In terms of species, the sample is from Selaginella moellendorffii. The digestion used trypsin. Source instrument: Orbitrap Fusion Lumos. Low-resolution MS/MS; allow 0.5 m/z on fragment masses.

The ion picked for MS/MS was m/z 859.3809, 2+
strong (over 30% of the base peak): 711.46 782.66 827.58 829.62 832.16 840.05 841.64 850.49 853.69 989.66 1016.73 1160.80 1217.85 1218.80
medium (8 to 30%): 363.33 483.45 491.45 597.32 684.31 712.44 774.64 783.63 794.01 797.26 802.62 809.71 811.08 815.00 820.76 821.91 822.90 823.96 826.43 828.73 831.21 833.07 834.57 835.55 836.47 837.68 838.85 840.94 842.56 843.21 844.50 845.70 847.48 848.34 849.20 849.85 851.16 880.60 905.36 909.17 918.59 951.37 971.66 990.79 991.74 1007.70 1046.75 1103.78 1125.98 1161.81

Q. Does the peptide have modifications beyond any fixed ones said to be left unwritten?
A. Nope.

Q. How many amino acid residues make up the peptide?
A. Residues: 20.

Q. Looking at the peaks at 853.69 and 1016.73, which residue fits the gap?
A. gap=163.04; residue=tyrosine (Y); residue mass=163.06

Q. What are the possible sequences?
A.
1. GGGGGGGTGGSYAAGYQSTR: very high, 99%

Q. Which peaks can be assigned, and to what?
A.
- y3, 363.33
- b8-18, 483.45
- y4, 491.45
- y6, 711.46
- y6 M+1, 712.44
- y7, 782.66
- y7 M+1, 783.63
- y18^2, 802.62
- y19^2, 831.21
- b12-18, 847.48
- b12-18 M+1, 848.34
- precursor-18^2, 850.49
- y8, 853.69
- b13-18, 918.59
- b14-18, 989.66
- b14-18 M+1, 990.79
- b14, 1007.70
- y9, 1016.73
- b15-18, 1046.75
- y10, 1103.78
- y11, 1160.80
- y11 M+1, 1161.81
- y12, 1217.85
- y12 M+1, 1218.80

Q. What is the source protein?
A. Eukaryotic translation initiation factor 3 subunit C (SELMODRAFT_437467, D8QR29), residues 836 to 855; it is shared, with other genes numbering 1.